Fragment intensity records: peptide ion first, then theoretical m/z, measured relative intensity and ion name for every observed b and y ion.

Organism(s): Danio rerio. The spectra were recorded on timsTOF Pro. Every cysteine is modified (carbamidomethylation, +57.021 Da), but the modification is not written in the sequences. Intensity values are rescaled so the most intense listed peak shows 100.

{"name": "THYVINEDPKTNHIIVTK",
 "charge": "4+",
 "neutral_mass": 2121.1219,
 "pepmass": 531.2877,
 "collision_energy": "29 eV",
 "peaks": [[239.114, 49, "b2"], [248.160, 25, "y2"], [347.229, 28, "y3"], [355.732, 21, "y6++"], [364.690, 26, "b6++"], [402.177, 100, "b3"], [412.753, 13, "y7++"], [429.211, 16, "b7++"], [460.313, 61, "y4"], [463.277, 19, "y8++"], [501.246, 60, "b4"], [527.324, 32, "y9++"], [535.251, 4, "b9++"], [573.397, 11, "y5"], [575.851, 21, "y10++"], [614.330, 16, "b5"], [697.886, 33, "y12++"], [706.844, 22, "b12++"], [710.456, 10, "y6"], [728.373, 26, "b6"], [754.907, 10, "y13++"], [775.373, 28, "b13++"], [811.449, 15, "y14++"], [824.499, 5, "y7"], [857.415, 15, "b7"], [860.983, 11, "y15++"], [925.547, 4, "y8"], [972.442, 13, "b8"], [1053.641, 9, "y9"], [1150.694, 4, "y10"]]}

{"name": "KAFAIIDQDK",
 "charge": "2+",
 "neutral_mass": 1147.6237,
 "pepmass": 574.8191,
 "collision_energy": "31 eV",
 "peaks": [[262.140, 70, "y2"], [347.208, 11, "b3"], [390.198, 46, "y3"], [418.245, 43, "b4"], [505.225, 100, "y4"], [531.329, 26, "b5"], [618.309, 47, "y5"], [644.413, 19, "b6"], [731.393, 71, "y6"], [759.440, 20, "b7"], [802.430, 27, "y7"], [949.499, 31, "y8"], [1002.525, 5, "b9"], [1020.536, 47, "y9"]]}

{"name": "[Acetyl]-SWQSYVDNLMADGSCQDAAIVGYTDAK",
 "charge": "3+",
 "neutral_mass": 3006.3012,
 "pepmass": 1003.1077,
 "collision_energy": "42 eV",
 "peaks": [[218.150, 46, "y2"], [316.129, 37, "b2"], [333.177, 30, "y3"], [434.225, 25, "y4"], [444.188, 35, "b3"], [531.220, 59, "b4"], [597.288, 10, "y5"], [626.314, 52, "y12++"], [654.309, 46, "y6"], [694.283, 35, "b5"], [706.330, 41, "y13++"], [749.846, 50, "y14++"], [753.378, 100, "y7"], [778.357, 10, "y15++"], [793.352, 37, "b6"], [835.870, 40, "y16++"], [866.462, 86, "y8"], [871.388, 39, "y17++"], [936.909, 8, "y18++"], [937.499, 21, "y9"], [993.451, 9, "y19++"], [1008.536, 12, "y10"], [1022.421, 11, "b8"], [1123.563, 8, "y11"], [1135.505, 53, "b9"], [1157.520, 23, "y22++"], [1239.052, 71, "y23++"], [1251.622, 32, "y12"], [1266.546, 9, "b10"], [1282.568, 42, "y24++"], [1346.597, 32, "y25++"], [1411.652, 10, "y13"], [1509.631, 50, "b13"]]}

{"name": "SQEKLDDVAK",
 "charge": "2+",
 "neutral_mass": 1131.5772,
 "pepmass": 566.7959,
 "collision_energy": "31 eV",
 "peaks": [[218.150, 9, "y2"], [317.218, 44, "y3"], [345.140, 21, "b3"], [432.245, 23, "y4"], [473.235, 32, "b4"], [547.272, 74, "y5"], [586.320, 19, "b5"], [660.356, 71, "y6"], [701.346, 43, "b6"], [788.451, 100, "y7"], [816.373, 15, "b7"], [915.442, 7, "b8"], [917.494, 15, "y8"], [986.479, 26, "b9"]]}

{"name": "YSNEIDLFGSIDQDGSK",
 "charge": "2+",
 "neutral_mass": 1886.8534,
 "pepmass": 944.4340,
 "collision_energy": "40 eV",
 "peaks": [[251.103, 78, "b2"], [291.166, 19, "y3"], [406.193, 64, "y4"], [494.188, 100, "b4"], [534.252, 47, "y5"], [607.272, 69, "b5"], [649.279, 97, "y6"], [722.299, 76, "b6"], [762.363, 15, "y7"], [835.383, 15, "b7"], [849.395, 17, "y8"], [906.416, 15, "y9"], [982.452, 36, "b8"], [1039.473, 19, "b9"], [1053.485, 54, "y10"], [1166.569, 61, "y11"], [1281.596, 19, "y12"]]}

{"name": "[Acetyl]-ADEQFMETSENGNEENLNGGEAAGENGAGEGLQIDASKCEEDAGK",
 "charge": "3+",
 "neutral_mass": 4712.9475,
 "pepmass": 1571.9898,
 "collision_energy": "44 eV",
 "peaks": [[275.171, 34, "y3"], [358.124, 78, "b3"], [390.198, 84, "y4"], [486.183, 66, "b4"], [519.241, 16, "y5"], [633.251, 73, "b5"], [648.284, 82, "y6"], [764.292, 51, "b6"], [808.314, 16, "y7"], [893.335, 61, "b7"], [967.942, 81, "y19++"], [994.382, 43, "b8"], [1024.963, 52, "y20++"], [1089.484, 31, "y21++"], [1117.995, 45, "y22++"], [1153.514, 100, "y23++"], [1189.032, 13, "y24++"], [1253.554, 36, "y25++"], [1282.064, 48, "y26++"], [1310.575, 36, "y27++"], [1324.500, 64, "b11"], [1367.596, 16, "y28++"], [1481.160, 37, "y30++"], [1545.681, 39, "y31++"], [1610.203, 61, "y32++"], [1667.224, 36, "y33++"], [1695.735, 13, "y34++"]]}